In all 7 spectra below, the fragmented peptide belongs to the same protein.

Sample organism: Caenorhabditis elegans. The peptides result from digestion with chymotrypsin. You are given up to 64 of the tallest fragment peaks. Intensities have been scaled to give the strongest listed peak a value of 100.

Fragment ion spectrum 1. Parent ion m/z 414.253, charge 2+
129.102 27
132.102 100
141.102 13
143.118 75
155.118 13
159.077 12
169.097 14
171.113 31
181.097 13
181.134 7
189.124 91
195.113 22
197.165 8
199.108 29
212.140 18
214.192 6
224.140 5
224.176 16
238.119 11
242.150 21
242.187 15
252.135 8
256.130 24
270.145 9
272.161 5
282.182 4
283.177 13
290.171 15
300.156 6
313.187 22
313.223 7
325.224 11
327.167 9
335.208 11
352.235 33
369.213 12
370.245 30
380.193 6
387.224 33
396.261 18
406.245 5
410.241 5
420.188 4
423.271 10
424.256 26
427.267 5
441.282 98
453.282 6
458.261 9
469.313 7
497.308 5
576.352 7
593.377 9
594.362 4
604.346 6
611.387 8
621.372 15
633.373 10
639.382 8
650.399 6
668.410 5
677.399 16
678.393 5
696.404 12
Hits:
1. KLQAPTGL, probability 0.99
What each peak is:
132.10  y1 +L
189.12  y2 +G
290.17  y3 +T
387.22  y4 +P
458.26  y5 +A
242.19  b2 +KL
370.25  b3 +Q
441.28  b4 +A
639.38  b6 +PT
696.40  b7 +G
171.11  y2-H2O
272.16  y3-H2O
369.21  y4-H2O
224.18  b2-H2O
352.24  b3-H2O
423.27  b4-H2O
424.26  b4-NH3
212.14  b4-H2O^2+
621.37  b6-H2O
678.39  b7-H2O
214.19  a2
611.39  a6
668.41  a7
141.10  int AP-CO
159.08  int TG
169.10  int AP
181.10  int PT-H2O
199.11  int PT
238.12  int PTG-H2O
242.15  int LQ
252.14  int APT-H2O
256.13  int PTG
270.15  int APT
313.19  int LQA
327.17  int APTG
410.24  int LQAP

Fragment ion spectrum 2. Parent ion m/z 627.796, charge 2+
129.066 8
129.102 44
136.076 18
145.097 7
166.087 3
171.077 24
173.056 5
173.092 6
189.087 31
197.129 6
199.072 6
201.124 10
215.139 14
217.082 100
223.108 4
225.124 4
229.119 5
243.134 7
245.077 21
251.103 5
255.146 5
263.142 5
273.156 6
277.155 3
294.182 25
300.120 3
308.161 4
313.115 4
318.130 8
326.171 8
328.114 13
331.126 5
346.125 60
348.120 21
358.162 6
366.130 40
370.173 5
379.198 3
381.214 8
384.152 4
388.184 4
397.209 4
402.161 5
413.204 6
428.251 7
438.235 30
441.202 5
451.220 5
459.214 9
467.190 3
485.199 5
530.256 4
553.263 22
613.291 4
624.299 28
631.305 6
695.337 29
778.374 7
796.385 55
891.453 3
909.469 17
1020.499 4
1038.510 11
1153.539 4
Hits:
1. TDELTAADGSKF, probability 0.99
What each peak is:
166.09  y1 +F
294.18  y2 +K
381.21  y3 +S
438.24  y4 +G
553.26  y5 +D
624.30  y6 +A
695.34  y7 +A
796.39  y8 +T
909.47  y9 +L
1038.51  y10 +E
1153.54  y11 +D
217.08  b2 +TD
346.13  b3 +E
459.21  b4 +L
277.16  y2-NH3
778.37  y8-H2O
891.45  y9-H2O
1020.50  y10-H2O
199.07  b2-H2O
328.11  b3-H2O
441.20  b4-H2O
189.09  a2
318.13  a3
145.10  int TA-CO
173.06  int DG
173.09  int TA
197.13  int LT-H2O
215.14  int LT
225.12  int EL-H2O
243.13  int EL
245.08  int DE
255.15  int GSK-H2O
273.16  int GSK
331.13  int ADGS
358.16  int DEL
388.18  int DGSK

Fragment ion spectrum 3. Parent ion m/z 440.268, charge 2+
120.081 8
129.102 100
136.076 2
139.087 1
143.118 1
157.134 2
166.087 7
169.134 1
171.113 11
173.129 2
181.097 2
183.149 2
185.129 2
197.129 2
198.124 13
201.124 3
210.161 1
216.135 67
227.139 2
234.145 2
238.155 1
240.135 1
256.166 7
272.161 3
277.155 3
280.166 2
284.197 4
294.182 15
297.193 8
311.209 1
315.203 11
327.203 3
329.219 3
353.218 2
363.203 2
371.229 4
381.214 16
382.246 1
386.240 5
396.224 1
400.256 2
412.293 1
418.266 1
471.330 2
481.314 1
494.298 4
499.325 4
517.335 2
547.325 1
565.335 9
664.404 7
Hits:
1. SKVAISKF, probability 0.99
What each peak is:
166.09  y1 +F
294.18  y2 +K
381.21  y3 +S
494.30  y4 +I
565.34  y5 +A
664.40  y6 +V
216.14  b2 +SK
315.20  b3 +V
386.24  b4 +A
499.33  b5 +I
277.16  y2-NH3
363.20  y3-H2O
547.33  y5-H2O
198.12  b2-H2O
297.19  b3-H2O
481.31  b5-H2O
471.33  a5
143.12  int VA-CO
157.13  int AI-CO
171.11  int VA
173.13  int IS-CO
185.13  int AI
201.12  int IS
272.16  int AIS
284.20  int VAI
311.21  int ISK-H2O
329.22  int ISK
371.23  int VAIS
400.26  int AISK
412.29  int KVAI
120.08  imm(F)

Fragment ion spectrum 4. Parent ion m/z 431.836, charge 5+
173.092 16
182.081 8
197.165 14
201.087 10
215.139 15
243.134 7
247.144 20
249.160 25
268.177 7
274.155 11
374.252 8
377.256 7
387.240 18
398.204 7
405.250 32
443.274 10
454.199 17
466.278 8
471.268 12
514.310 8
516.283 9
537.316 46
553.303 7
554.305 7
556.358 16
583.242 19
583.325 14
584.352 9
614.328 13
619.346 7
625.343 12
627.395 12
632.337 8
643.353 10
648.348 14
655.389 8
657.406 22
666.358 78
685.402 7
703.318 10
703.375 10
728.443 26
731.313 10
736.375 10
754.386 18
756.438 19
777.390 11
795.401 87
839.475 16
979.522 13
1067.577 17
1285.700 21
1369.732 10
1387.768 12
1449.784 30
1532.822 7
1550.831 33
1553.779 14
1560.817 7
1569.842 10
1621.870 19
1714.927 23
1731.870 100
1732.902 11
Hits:
1. KYLEATGRKEIAEEARKY, probability 0.99
What each peak is:
182.08  y1 +Y
466.28  y3 +RK
537.32  y4 +A
666.36  y5 +E
795.40  y6 +E
398.20  y6^2+
979.52  y8 +IA
1449.78  y12
1550.83  y13 +T
1621.87  y14 +A
405.25  b3 +KYL
648.35  y5-H2O
777.39  y6-H2O
1532.82  y13-H2O
1732.90  y15-H2O
274.16  b2-H2O
387.24  b3-H2O
516.28  b4-H2O
377.26  a3
173.09  int AT
201.09  int EA
215.14  int LE-CO
243.13  int LE
443.27  int TGRK
471.27  int GRKE

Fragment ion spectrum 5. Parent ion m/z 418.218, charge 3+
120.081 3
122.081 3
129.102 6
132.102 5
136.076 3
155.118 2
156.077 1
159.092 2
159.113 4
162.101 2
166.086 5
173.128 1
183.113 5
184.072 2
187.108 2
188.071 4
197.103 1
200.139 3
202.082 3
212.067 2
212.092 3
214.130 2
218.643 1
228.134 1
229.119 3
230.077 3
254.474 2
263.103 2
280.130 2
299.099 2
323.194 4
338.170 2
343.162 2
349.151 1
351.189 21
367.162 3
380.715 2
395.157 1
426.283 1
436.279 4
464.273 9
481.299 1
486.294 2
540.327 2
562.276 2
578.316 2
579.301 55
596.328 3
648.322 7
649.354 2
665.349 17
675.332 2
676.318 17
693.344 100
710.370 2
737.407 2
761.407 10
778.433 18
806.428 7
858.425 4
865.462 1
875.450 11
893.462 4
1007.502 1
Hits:
1. RGHLDNISNNL, probability 0.99
What each peak is:
132.10  y1 +L
214.13  b2 +RG
351.19  b3 +H
464.27  b4 +L
579.30  b5 +D
693.34  b6 +N
806.43  b7 +I
893.46  b8 +S
1007.50  b9 +N
228.13  y2-H2O
229.12  y2-NH3
343.16  y3-NH3
197.10  b2-NH3
562.28  b5-NH3
675.33  b6-H2O
676.32  b6-NH3
338.17  b6-H2O^2+
875.45  b8-H2O
323.19  a3
436.28  a4
665.35  a6
778.43  a7
865.46  a8
184.07  int SN-H2O
202.08  int SN
230.08  int DN

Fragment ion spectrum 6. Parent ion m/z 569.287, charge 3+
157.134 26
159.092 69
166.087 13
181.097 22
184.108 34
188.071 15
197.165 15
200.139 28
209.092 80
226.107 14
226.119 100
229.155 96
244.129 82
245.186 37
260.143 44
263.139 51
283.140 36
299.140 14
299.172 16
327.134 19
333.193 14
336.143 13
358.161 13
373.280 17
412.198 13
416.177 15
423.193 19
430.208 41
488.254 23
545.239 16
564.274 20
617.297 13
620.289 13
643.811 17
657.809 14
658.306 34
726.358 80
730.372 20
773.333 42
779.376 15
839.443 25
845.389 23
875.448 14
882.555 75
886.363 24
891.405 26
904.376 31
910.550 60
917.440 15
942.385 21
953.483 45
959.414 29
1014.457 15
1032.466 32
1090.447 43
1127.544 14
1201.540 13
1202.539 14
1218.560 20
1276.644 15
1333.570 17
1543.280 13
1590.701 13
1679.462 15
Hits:
1. DKWDGKDLEDMKIL, probability 0.99
What each peak is:
245.19  y2 +IL
373.28  y3 +K
1276.64  y11
244.13  b2 +DK
430.21  b3 +W
545.24  b4 +D
845.39  b7 +GKD
423.19  b7^2+
1202.54  b10 +LED
1333.57  b11 +M
730.37  y6-H2O
226.12  b2-H2O
412.20  b3-H2O
779.38  b13-NH3^2+
358.16  int DLE
416.18  int DGKD
488.25  int DMKI
159.09  imm(W)

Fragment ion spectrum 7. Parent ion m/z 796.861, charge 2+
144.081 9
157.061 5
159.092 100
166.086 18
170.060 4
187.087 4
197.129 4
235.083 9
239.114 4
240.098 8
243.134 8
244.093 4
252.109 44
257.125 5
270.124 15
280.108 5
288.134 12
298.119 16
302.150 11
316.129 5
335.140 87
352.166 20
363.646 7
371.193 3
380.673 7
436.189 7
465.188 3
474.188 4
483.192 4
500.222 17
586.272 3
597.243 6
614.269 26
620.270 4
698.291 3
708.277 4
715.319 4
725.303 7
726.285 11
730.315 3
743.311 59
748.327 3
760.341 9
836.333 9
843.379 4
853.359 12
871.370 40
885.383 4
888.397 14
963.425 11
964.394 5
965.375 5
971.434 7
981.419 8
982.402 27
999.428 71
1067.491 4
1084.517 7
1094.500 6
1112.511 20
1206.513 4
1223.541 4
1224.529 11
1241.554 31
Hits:
1. NHTFNEQQIEWF, probability 0.99
What each peak is:
166.09  y1 +F
352.17  y2 +W
252.11  b2 +NH
500.22  b4 +TF
614.27  b5 +N
743.31  b6 +E
871.37  b7 +Q
436.19  b7^2+
999.43  b8 +Q
1112.51  b9 +I
1241.55  b10 +E
235.08  b2-NH3
597.24  b5-NH3
725.30  b6-H2O
726.29  b6-NH3
363.65  b6-NH3^2+
853.36  b7-H2O
981.42  b8-H2O
982.40  b8-NH3
1094.50  b9-H2O
1223.54  b10-H2O
1224.53  b10-NH3
586.27  a5
715.32  a6
843.38  a7
971.43  a8
1084.52  a9
239.11  int HT
243.13  int IE
244.09  int NE
257.13  int QQ
288.13  int EW-CO
298.12  int EW-H2O
316.13  int EW
371.19  int QIE
159.09  imm(W)

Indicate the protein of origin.
Probable aconitate hydratase, mitochondrial (aco-2, P34455).

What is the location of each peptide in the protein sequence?
SKVAISKF (27-34), KYLEATGRKEIAEEARKY (302-319), TDELTAADGSKF (508-519), KLQAPTGL (520-527), DKWDGKDLEDMKIL (566-579), RGHLDNISNNL (601-611), NHTFNEQQIEWF (749-760).

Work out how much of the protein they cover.
In residues: 83 of 777, or 11%.